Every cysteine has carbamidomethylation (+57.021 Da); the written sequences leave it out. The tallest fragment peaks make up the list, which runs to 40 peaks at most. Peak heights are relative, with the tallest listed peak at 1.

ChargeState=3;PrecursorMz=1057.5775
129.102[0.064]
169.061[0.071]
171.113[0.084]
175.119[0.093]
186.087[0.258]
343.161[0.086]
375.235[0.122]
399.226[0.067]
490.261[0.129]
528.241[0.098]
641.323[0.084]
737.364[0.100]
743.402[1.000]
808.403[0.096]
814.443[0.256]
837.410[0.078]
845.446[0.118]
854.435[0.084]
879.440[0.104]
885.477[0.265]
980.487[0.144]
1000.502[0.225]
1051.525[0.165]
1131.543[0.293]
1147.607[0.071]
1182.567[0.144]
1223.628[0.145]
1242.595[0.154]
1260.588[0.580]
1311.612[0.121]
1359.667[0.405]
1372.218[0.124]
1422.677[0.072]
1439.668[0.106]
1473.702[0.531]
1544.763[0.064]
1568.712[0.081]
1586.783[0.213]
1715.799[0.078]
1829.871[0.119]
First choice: KVVTPLSPPTNLHLEANPDTGVLTVSWER
P(correct): 0.90
Also possible: none found
Modifications: none
Calculated monoisotopic mass: 3169.6772 Da
Error: +10.6 ppm
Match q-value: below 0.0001
Protein: Fibronectin (FN1, P07589)
Residues: 1170-1198
Taxon: Bos taurus
Precursor neutral mass: 3169.711 Da
Residues the ladder does not order: K1-T4, P5-S7, P8-L14, P18-D19, T20-E28
Labelled peaks:
129.102[0.064] <?>
169.061[0.071] <?>
171.113[0.084] <?>
175.119[0.093] <y1>
186.087[0.258] <?>
343.161[0.086] <?>
375.235[0.122] <?>
399.226[0.067] <?>
490.261[0.129] <?>
528.241[0.098] <?>
641.323[0.084] <?>
737.364[0.100] <y13²⁺>
743.402[1.000] <?>
808.403[0.096] <?>
814.443[0.256] <?>
837.410[0.078] <y15²⁺>
845.446[0.118] <?>
854.435[0.084] <?>
879.440[0.104] <?>
885.477[0.265] <?>
980.487[0.144] <?>
1000.502[0.225] <?>
1051.525[0.165] <?>
1131.543[0.293] <?>
1147.607[0.071] <y10>
1182.567[0.144] <?>
1223.628[0.145] <y22²⁺>
1242.595[0.154] <?>
1260.588[0.580] <?>
1311.612[0.121] <?>
1359.667[0.405] <y12>
1372.218[0.124] <y25²⁺>
1422.677[0.072] <?>
1439.668[0.106] <?>
1473.702[0.531] <?>
1544.763[0.064] <y14>
1568.712[0.081] <?>
1586.783[0.213] <?>
1715.799[0.078] <?>
1829.871[0.119] <?>
Another precursor seems to contribute: GQVGGEINVEMDAAPGVDLSR/2 at m/z 1057.51, with b2 186.087, y3 375.235, y4 490.261, b6 528.241, b7 641.323, y7 743.402, y8 814.443, b9 854.435, y9 885.477, y10 1000.502, y11 1131.543, y12 1260.588, y14 1473.702, y15 1586.783, y18 1829.871

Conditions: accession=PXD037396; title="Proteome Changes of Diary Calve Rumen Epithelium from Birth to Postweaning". In terms of species, the sample is from Bos taurus. Sample conditions: strain: Holstein; material: rumen epithelium. Proteins were subjected to digestion with trypsin. The peptide ions were fragmented by HCD; the mass spectrometer was Q Exactive HF.